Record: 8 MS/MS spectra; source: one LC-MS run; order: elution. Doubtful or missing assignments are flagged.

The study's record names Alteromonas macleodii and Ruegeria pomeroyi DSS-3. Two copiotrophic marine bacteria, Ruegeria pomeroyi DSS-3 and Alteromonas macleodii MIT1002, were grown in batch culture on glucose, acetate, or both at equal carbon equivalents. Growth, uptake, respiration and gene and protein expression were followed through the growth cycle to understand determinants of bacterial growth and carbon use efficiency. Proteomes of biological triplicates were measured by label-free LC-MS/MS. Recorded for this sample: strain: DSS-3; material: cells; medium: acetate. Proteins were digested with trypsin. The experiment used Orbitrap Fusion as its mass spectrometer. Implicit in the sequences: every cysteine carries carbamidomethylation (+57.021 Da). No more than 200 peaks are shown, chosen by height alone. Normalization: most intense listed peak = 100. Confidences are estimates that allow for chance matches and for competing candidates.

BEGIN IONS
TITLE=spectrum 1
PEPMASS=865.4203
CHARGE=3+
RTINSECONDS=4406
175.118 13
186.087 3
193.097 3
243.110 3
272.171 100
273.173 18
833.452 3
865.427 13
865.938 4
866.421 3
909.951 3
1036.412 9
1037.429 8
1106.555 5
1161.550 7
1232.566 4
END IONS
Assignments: 175.118: y1+ +R | 272.171: y2+ +P | 186.087: b2+ +AN | 243.110: b3+ +G | 1161.550: b21++ | 909.951: b17-NH3++ | 273.173: y2+ isotope
Plausible peptides: {"ANGYEQLSVKPVPLDHSNCPDPR at M+1": "low, 55%"}

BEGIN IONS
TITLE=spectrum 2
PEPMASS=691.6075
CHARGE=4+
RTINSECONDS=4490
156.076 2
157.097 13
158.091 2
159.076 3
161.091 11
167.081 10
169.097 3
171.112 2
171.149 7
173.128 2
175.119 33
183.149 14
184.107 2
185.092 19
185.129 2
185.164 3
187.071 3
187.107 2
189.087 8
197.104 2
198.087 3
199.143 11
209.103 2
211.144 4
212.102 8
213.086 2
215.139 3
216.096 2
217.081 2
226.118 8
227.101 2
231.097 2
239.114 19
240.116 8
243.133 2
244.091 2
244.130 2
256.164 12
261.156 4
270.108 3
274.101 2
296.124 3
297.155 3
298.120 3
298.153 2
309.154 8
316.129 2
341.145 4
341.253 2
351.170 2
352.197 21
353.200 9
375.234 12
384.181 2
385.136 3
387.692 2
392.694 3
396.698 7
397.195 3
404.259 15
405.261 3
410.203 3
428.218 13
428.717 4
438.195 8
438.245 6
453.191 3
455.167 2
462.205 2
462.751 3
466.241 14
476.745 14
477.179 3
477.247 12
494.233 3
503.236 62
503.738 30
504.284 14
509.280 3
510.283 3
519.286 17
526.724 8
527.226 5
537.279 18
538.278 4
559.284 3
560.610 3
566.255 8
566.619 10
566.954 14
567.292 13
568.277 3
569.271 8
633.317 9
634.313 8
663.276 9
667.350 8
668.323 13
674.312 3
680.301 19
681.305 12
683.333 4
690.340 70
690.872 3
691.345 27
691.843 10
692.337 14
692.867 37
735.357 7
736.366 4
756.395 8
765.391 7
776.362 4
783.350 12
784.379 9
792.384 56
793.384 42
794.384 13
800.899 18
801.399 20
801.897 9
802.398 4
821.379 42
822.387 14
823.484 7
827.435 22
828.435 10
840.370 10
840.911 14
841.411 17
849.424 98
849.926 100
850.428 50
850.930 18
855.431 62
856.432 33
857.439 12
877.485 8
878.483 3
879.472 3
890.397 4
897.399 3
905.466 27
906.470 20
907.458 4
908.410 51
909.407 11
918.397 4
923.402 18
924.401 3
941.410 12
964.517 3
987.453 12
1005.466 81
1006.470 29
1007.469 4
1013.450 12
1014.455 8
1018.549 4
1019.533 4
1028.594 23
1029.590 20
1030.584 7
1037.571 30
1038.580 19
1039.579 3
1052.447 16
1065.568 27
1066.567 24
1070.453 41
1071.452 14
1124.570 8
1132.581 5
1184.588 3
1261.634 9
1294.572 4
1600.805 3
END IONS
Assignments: 175.119: y1+ +R | 404.259: y3+ +TK | 519.286: y4+ +D | 735.357: y6+ +TD | 792.384: y7+ +G | 396.698: y7++ | 905.466: y8+ +L | 1018.549: y9+ +L | 1132.581: y10+ +N | 1600.805: y14+ | 800.899: y14++ | 849.424: y15++ +P | 566.619: y15+++ | 189.087: b2+ +TS | 559.284: b5+ +VDR | 855.431: b9+ | 428.218: b9++ | 476.745: b10++ +P | 1065.568: b11+ +L | 158.091: y1-NH3+ | 387.692: y7-H2O++ | 840.911: y15-NH3++ | 161.091: a2+ | 827.435: a9+ | 1037.571: a11+ | 226.118: int PGA | 274.101: int GTD | 297.155: int PGAA | 309.154: int PPN | 341.145: int PNE | 438.195: int PPNE | 566.255: int PPNEQ | 680.301: int PPNEQN | 405.261: y3+ isotope | 428.717: b9++ isotope | 477.247: b10++ isotope | 566.954: y15+++ isotope | 567.292: y15+++ 2nd isotope | 681.305: int PPNEQN isotope | 736.366: y6+ isotope | 793.384: y7+ isotope | 794.384: y7+ 2nd isotope | 801.399: y14++ isotope | 801.897: y14++ 2nd isotope | 802.398: y14++ 3rd isotope | 828.435: a9+ isotope | 841.411: y15-NH3++ isotope | 849.926: y15++ isotope | 850.428: y15++ 2nd isotope | 850.930: y15++ 3rd isotope | 856.432: b9+ isotope | 857.439: b9+ 2nd isotope | 906.470: y8+ isotope | 1038.580: a11+ isotope | 1039.579: a11+ 2nd isotope | 1066.567: b11+ isotope
Plausible peptides: {"TSVDRPGAAPLPPNEQNLLGTDDTKR at M+1": "high, 99%"}

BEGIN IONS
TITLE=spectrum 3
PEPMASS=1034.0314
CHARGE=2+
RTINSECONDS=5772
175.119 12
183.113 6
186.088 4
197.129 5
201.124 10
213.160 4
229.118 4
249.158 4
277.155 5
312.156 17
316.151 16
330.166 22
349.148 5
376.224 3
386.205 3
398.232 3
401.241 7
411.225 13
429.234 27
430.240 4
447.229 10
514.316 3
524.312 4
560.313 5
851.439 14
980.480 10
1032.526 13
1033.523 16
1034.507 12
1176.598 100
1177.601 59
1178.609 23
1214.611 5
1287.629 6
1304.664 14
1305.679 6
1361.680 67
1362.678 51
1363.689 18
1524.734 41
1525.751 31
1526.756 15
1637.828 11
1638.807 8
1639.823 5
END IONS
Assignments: 175.119: y1+ +R | 447.229: y5+ | 560.313: y6+ +L | 851.439: y8+ +YQ | 980.480: y9+ +E | 1176.598: y11+ +PV | 1304.664: y12+ +Q | 1361.680: y13+ +G | 1524.734: y14+ +Y | 1637.828: y15+ +L | 201.124: b2+ +LS | 330.166: b3+ +E | 429.234: b4+ +V | 1287.629: y12-NH3+ | 183.113: b2-H2O+ | 312.156: b3-H2O+ | 411.225: b4-H2O+ | 524.312: b5-H2O+ | 401.241: a4+ | 186.088: int GQ | 197.129: int PV | 213.160: int VL | 229.118: int EV | 249.158: int LY-CO | 277.155: int LY | 316.151: int SEV | 349.148: int YGQ | 376.224: int VLY | 430.240: b4+ isotope | 1177.601: y11+ isotope | 1178.609: y11+ 2nd isotope | 1305.679: y12+ isotope | 1362.678: y13+ isotope | 1363.689: y13+ 2nd isotope
Plausible peptides: {"LSEVLYGQPVEYQLGGSAR at M+1": "high, 99%"}

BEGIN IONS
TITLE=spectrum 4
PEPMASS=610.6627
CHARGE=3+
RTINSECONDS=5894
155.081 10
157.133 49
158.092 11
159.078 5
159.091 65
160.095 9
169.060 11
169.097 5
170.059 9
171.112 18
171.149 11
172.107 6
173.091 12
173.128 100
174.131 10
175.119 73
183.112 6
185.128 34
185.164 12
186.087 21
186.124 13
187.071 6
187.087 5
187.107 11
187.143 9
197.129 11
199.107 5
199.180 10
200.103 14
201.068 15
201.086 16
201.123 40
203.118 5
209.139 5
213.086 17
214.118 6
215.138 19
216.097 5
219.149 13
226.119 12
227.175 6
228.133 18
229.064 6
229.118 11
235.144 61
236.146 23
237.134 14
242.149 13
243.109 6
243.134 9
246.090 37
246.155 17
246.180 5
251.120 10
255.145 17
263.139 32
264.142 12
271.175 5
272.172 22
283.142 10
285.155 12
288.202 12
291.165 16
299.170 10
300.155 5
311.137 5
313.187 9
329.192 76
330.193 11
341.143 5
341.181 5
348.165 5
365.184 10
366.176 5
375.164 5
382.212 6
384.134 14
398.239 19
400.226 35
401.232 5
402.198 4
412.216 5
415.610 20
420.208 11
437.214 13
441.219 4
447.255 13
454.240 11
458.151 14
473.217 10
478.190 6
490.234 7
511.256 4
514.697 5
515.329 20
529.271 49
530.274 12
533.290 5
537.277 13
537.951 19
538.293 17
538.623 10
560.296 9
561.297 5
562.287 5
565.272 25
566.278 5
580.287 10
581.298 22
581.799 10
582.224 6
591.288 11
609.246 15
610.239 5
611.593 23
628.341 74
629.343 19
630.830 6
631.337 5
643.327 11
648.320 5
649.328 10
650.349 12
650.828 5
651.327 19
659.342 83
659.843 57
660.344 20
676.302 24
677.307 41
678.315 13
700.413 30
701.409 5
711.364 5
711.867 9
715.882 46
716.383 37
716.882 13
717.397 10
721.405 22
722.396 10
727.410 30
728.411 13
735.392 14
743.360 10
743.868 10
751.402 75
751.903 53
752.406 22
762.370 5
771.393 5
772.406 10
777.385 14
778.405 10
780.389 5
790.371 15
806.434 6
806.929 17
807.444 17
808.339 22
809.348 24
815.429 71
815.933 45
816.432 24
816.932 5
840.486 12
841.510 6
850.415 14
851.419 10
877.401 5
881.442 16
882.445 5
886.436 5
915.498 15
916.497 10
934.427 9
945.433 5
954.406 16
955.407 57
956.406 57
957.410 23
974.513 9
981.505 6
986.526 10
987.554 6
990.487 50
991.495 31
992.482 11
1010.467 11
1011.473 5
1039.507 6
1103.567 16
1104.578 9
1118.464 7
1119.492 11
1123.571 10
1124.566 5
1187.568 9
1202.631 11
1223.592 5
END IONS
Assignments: 175.119: y1+ +R | 272.172: y2+ +P | 529.271: y4+ +EQ | 628.341: y5+ +V | 727.410: y6+ +V | 840.486: y7+ +I | 581.298: y10++ +SPD[Cation:Na] | 630.830: y11++ +V | 659.342: y12++ +G | 715.882: y13++ +L | 751.402: y14++ +A | 815.429: y15++ +Q | 201.123: b2+ +SI | 990.487: b10+ | 1103.567: b11+ +I | 1202.631: b12+ +V | 158.092: y1-NH3+ | 255.145: y2-NH3+ | 511.256: y4-H2O+ | 650.828: y12-NH3++ | 806.434: y15-H2O++ | 183.112: b2-H2O+ | 382.212: b4-H2O+ | 173.128: a2+ | 242.149: int ALG | 313.187: int IQA | 341.181: int GVSP | 174.131: a2+ isotope | 530.274: y4+ isotope | 581.799: y10++ isotope | 629.343: y5+ isotope | 631.337: y11++ isotope | 659.843: y12++ isotope | 660.344: y12++ 2nd isotope | 716.383: y13++ isotope | 716.882: y13++ 2nd isotope | 728.411: y6+ isotope | 751.903: y14++ isotope | 752.406: y14++ 2nd isotope | 815.933: y15++ isotope | 816.432: y15++ 2nd isotope | 816.932: y15++ 3rd isotope | 991.495: b10+ isotope | 1104.578: b11+ isotope
Plausible peptides: {"SIQALGVSPDIVVEQPR with a sodium ion in place of a proton (+21.982 Da); the site is not settled": "fairly high, 90%"}

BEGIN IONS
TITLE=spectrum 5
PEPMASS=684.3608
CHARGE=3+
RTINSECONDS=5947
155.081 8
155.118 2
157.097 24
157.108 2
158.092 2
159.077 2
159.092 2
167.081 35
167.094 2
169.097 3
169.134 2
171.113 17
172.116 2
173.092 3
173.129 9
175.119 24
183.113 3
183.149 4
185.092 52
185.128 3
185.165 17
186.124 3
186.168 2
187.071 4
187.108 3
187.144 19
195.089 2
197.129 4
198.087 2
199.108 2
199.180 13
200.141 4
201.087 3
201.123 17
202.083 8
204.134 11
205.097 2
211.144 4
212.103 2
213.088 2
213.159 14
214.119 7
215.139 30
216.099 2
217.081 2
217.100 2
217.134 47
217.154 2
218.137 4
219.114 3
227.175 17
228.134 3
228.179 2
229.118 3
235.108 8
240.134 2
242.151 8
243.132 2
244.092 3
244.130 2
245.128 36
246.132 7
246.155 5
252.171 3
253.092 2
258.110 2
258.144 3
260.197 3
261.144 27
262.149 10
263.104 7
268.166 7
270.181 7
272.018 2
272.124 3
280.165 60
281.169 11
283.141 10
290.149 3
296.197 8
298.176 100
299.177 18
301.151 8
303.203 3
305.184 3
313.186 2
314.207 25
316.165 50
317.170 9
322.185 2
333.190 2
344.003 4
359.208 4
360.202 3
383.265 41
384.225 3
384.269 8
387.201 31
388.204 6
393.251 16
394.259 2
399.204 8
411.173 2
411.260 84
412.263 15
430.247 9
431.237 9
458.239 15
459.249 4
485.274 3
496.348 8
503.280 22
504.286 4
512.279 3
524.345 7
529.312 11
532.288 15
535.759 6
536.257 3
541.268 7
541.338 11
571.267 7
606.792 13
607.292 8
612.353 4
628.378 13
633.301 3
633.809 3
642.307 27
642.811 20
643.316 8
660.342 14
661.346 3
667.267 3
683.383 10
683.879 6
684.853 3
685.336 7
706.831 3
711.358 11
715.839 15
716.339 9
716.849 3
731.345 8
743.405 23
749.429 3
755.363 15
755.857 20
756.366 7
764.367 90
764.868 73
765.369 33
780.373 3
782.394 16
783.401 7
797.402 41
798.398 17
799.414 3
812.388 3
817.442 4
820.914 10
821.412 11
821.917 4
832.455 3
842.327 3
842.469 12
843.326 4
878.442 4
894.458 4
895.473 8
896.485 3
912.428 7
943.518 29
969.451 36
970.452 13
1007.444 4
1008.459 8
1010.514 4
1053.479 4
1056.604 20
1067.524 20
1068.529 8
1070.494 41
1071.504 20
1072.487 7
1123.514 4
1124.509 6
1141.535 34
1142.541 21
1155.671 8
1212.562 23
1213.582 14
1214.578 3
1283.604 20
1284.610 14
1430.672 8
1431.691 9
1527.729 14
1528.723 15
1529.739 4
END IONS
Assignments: 175.119: y1+ +R | 246.155: y2+ +A | 360.202: y3+ +N | 431.237: y4+ +A | 532.288: y5+ +T | 660.342: y6+ +Q | 797.402: y7+ +H | 399.204: y7++ | 912.428: y8+ +D | 969.451: y9+ +G | 1070.494: y10+ +T | 535.759: y10++ | 1141.535: y11+ +A | 571.267: y11++ | 1212.562: y12+ +A | 606.792: y12++ | 1283.604: y13+ +A | 642.307: y13++ | 1430.672: y14+ +F | 715.839: y14++ | 1527.729: y15+ +P | 764.367: y15++ | 820.914: y16++ +I | 185.092: b2+ +PS | 298.176: b3+ +I | 411.260: b4+ +L | 524.345: b5+ +I | 157.108: y1-H2O+ | 158.092: y1-NH3+ | 780.373: y7-NH3+ | 1053.479: y10-NH3+ | 1123.514: y11-H2O+ | 1124.509: y11-NH3+ | 633.301: y13-H2O++ | 706.831: y14-H2O++ | 755.363: y15-H2O++ | 755.857: y15-NH3++ | 812.388: y16-NH3++ | 167.081: b2-H2O+ | 280.165: b3-H2O+ | 393.251: b4-H2O+ | 894.458: b18-H2O++ | 157.097: a2+ | 270.181: a3+ | 383.265: a4+ | 496.348: a5+ | 155.081: int AT-H2O | 159.077: int TG | 173.092: int AT | 173.129: int SI-CO | 183.113: int SI-H2O | 183.149: int IP-CO | 199.180: int IL-CO | 201.123: int SI | 211.144: int IP | 214.119: int AAA | 217.134: int PF-CO | 219.114: int FA | 227.175: int IL | 244.130: int AAT | 245.128: int PF | 253.092: int DH | 283.141: int QTA-H2O | 290.149: int FAA | 296.197: int SIL-H2O | 301.151: int QTA | 314.207: int SIL | 316.165: int PFA | 387.201: int PFAA | 458.239: int PFAAA | 218.137: int PF-CO isotope | 228.179: int IL isotope | 246.132: int PF isotope | 281.169: b3-H2O+ isotope | 299.177: b3+ isotope | 317.170: int PFA isotope | 384.269: a4+ isotope | 388.204: int PFAA isotope | 412.263: b4+ isotope | 536.257: y10++ isotope | 607.292: y12++ isotope | 642.811: y13++ isotope | 643.316: y13++ 2nd isotope | 661.346: y6+ isotope | 716.339: y14++ isotope | 764.868: y15++ isotope | 765.369: y15++ 2nd isotope | 798.398: y7+ isotope | 821.412: y16++ isotope | 821.917: y16++ 2nd isotope | 970.452: y9+ isotope | 1071.504: y10+ isotope | 1142.541: y11+ isotope | 1284.610: y13+ isotope | 1528.723: y15+ isotope | 1529.739: y15+ 2nd isotope
Plausible peptides: {"PSILIPFAAATGDHQTANAR": "high, 99%"}

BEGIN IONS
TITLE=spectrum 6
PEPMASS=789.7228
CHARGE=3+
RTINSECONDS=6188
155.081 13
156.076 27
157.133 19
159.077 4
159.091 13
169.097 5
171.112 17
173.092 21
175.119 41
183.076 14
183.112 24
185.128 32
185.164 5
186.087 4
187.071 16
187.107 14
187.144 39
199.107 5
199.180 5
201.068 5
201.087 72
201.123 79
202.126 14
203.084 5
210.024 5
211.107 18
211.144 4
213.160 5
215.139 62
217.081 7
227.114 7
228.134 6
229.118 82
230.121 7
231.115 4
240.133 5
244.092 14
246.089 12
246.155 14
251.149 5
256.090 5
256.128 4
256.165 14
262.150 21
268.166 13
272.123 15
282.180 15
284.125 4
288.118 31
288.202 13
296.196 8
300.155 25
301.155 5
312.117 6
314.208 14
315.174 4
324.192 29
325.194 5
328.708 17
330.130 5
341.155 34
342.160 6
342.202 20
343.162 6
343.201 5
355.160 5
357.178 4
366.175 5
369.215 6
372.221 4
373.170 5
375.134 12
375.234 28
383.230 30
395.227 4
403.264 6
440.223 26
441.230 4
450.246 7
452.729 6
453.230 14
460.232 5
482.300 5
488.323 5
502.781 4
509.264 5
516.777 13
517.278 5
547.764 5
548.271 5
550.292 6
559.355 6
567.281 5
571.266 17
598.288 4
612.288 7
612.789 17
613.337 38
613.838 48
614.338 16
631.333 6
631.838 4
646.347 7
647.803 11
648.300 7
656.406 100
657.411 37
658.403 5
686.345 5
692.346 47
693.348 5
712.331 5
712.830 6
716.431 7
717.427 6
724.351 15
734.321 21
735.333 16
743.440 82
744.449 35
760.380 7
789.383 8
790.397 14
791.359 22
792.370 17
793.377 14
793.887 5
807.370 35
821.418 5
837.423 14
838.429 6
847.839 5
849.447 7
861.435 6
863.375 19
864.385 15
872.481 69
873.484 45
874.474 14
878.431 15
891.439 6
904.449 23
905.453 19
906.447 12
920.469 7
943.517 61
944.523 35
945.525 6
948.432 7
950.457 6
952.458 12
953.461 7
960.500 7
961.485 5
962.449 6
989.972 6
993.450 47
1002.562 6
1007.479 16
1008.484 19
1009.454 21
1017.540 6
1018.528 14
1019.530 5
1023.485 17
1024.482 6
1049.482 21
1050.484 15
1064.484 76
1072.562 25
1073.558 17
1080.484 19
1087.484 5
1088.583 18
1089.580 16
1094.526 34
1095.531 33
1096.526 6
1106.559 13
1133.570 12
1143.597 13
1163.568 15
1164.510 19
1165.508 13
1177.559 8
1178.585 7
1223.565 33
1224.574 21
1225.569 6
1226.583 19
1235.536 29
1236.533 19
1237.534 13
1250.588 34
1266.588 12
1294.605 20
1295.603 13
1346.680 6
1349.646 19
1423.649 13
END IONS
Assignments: 175.119: y1+ +R | 262.150: y2+ +S | 375.234: y3+ +L | 488.323: y4+ +L | 559.355: y5+ +A | 656.406: y6+ +P | 328.708: y6++ | 743.440: y7+ +S | 372.221: y7++ | 872.481: y8+ +E | 943.517: y9+ +A | 1072.562: y10+ +E | 1143.597: y11+ +A | 246.089: b2+ +MN | 375.134: b3+ +E | 724.351: b6+ +VLH | 837.423: b7+ +L | 952.458: b8+ +D | 1023.485: b9+ +A | 1094.526: b10+ +A | 547.764: b10++ | 1223.565: b11+ +E | 612.288: b11++ | 1294.605: b12+ +A | 647.803: b12++ | 1423.649: b13+ +E | 712.331: b13++ | 256.128: int SPA | 272.123: int AAE | 282.180: int PAL | 288.118: int AES | 296.196: int LLS-H2O | 300.155: int LDA | 312.117: int EAE-H2O | 314.208: int LLS | 324.192: int EVL-H2O | 330.130: int EAE | 342.202: int EVL | 343.162: int NEV | 366.175: int HLD | 369.215: int SPAL | 325.194: int EVL-H2O isotope | 612.789: b11++ isotope | 648.300: b12++ isotope | 657.411: y6+ isotope | 712.830: b13++ isotope | 744.449: y7+ isotope | 838.429: b7+ isotope | 873.484: y8+ isotope | 944.523: y9+ isotope | 945.525: y9+ 2nd isotope | 953.461: b8+ isotope | 1024.482: b9+ isotope | 1073.558: y10+ isotope | 1095.531: b10+ isotope | 1096.526: b10+ 2nd isotope | 1224.574: b11+ isotope | 1225.569: b11+ 2nd isotope | 1295.603: b12+ isotope
Plausible peptides: {"MNEVLHLDAAEAEAESPALLSR at M+1": "high, 99%"}

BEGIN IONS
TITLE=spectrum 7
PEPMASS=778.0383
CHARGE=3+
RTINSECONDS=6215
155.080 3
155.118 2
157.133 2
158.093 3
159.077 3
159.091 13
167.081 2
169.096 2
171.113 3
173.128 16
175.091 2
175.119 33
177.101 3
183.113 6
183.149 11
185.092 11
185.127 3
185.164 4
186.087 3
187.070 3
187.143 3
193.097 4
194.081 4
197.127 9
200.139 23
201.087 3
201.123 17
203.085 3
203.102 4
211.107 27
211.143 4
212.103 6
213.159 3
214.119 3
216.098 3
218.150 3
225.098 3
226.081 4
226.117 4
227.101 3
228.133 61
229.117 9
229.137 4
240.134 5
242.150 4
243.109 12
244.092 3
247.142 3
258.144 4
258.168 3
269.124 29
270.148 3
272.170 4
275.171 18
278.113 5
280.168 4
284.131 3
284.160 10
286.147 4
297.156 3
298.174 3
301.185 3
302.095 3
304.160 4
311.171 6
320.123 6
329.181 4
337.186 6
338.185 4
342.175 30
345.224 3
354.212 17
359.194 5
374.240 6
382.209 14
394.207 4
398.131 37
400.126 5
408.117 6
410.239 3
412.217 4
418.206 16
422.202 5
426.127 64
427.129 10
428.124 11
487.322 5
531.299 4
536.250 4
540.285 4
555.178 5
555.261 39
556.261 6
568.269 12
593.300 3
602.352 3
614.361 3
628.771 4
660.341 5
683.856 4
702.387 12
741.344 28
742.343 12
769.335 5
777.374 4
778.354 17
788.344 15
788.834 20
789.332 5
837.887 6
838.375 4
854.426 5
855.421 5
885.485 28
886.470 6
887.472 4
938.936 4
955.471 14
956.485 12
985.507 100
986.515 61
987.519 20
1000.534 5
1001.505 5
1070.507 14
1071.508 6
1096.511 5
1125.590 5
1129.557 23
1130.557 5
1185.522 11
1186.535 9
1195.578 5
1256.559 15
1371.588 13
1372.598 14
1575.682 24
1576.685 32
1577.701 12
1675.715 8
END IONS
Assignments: 175.119: y1+ +R | 304.160: y2+ +E | 418.206: y3+ +N | 555.261: y4+ +H | 741.344: y5+ +W | 854.426: y6+ +L | 955.471: y7+ +T | 1070.507: y8+ +D | 1185.522: y9+ +D | 1256.559: y10+ +A | 1371.588: y11+ +D | 1575.682: y13+ +GF | 788.344: y13++ | 837.887: y14++ +V | 938.936: y16++ +TT | 228.133: b2+ +VQ | 342.175: b3+ +N | 158.093: y1-NH3+ | 286.147: y2-H2O+ | 211.107: b2-NH3+ | 1129.557: b11-NH3+ | 200.139: a2+ | 240.134: int TVG-H2O | 258.144: int TVG | 302.095: int DAD | 311.171: int NLT-H2O | 320.123: int GFD | 329.181: int NLT | 359.194: int TTVG | 159.091: immonium W | 229.137: b2+ isotope | 556.261: y4+ isotope | 742.343: y5+ isotope | 1071.508: y8+ isotope | 1130.557: b11-NH3+ isotope | 1186.535: y9+ isotope | 1372.598: y11+ isotope | 1576.685: y13+ isotope | 1577.701: y13+ 2nd isotope
Plausible peptides: {"VQNLTTVGFDADDTLWHNER at M+1": "high, 99%"}

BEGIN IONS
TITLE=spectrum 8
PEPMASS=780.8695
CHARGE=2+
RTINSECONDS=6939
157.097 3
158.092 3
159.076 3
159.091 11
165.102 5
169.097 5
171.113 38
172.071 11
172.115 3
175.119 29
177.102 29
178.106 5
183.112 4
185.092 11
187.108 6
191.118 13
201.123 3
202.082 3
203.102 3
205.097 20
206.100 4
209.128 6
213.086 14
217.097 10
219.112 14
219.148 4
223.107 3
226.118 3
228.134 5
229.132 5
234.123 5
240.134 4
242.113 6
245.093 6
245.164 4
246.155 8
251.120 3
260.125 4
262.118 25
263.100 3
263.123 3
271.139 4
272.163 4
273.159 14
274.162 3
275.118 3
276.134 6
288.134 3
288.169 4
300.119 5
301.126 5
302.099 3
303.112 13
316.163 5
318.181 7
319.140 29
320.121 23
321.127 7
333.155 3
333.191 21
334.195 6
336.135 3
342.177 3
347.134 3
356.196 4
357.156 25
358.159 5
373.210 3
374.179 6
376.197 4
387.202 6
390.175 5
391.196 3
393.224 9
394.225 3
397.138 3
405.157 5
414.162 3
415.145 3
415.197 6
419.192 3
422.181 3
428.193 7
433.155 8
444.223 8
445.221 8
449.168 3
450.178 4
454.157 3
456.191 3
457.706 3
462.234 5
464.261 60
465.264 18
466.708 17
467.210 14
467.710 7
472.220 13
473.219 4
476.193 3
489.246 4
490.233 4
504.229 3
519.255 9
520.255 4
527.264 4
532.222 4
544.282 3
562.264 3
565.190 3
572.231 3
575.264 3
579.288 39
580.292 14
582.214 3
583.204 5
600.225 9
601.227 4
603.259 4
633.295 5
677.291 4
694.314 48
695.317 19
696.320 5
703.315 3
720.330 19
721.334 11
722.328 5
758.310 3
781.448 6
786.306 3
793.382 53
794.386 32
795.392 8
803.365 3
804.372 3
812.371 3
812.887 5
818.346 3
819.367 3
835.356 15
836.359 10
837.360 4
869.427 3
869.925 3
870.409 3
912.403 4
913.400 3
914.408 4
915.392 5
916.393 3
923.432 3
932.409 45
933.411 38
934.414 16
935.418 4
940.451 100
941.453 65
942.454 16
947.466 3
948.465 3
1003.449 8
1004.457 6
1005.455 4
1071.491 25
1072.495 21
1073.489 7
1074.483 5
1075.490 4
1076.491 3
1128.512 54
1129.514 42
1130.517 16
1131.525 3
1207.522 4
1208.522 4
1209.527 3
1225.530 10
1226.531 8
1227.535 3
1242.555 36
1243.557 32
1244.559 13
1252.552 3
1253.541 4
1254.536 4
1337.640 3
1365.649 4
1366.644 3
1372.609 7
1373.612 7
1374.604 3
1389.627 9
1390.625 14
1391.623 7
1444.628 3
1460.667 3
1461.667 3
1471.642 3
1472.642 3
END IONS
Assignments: 175.119: y1+ +R | 246.155: y2+ +A | 393.224: y3+ +F | 464.261: y4+ +A | 579.288: y5+ +D | 694.314: y6+ +D | 793.382: y7+ +V | 940.451: y8+ +F | 1071.491: y9+ +M | 1128.512: y10+ +G | 1242.555: y11+ +N | 1389.627: y12+ +F | 1460.667: y13+ +A | 171.113: b2+ +VA | 318.181: b3+ +F | 489.246: b5+ +NG | 158.092: y1-NH3+ | 229.132: y2-NH3+ | 376.197: y3-NH3+ | 562.264: y5-NH3+ | 677.291: y6-NH3+ | 923.432: y8-NH3+ | 1225.530: y11-NH3+ | 1372.609: y12-NH3+ | 415.197: b4-NH3+ | 472.220: b5-NH3+ | 603.259: b6-NH3+ | 172.071: int NG | 191.118: int AF-CO | 219.112: int AF | 234.123: int FN-CO | 262.118: int FN | 302.099: int DDA | 303.112: int NGM | 319.140: int FNG | 333.155: int AFN | 336.135: int GMF | 390.175: int AFNG | 449.168: int DDAF | 450.178: int FNGM | 172.115: b2+ isotope | 263.123: int FN isotope | 394.225: y3+ isotope | 465.264: y4+ isotope | 473.219: b5-NH3+ isotope | 580.292: y5+ isotope | 695.317: y6+ isotope | 696.320: y6+ 2nd isotope | 794.386: y7+ isotope | 795.392: y7+ 2nd isotope | 941.453: y8+ isotope | 942.454: y8+ 2nd isotope | 1072.495: y9+ isotope | 1073.489: y9+ 2nd isotope | 1074.483: y9+ 3rd isotope | 1129.514: y10+ isotope | 1130.517: y10+ 2nd isotope | 1131.525: y10+ 3rd isotope | 1226.531: y11-NH3+ isotope | 1227.535: y11-NH3+ 2nd isotope | 1243.557: y11+ isotope | 1244.559: y11+ 2nd isotope | 1373.612: y12-NH3+ isotope | 1374.604: y12-NH3+ 2nd isotope | 1390.625: y12+ isotope | 1391.623: y12+ 2nd isotope | 1461.667: y13+ isotope
Plausible peptides: {"VAFNGMFVDDAFAR at M+1": "high, 99%"}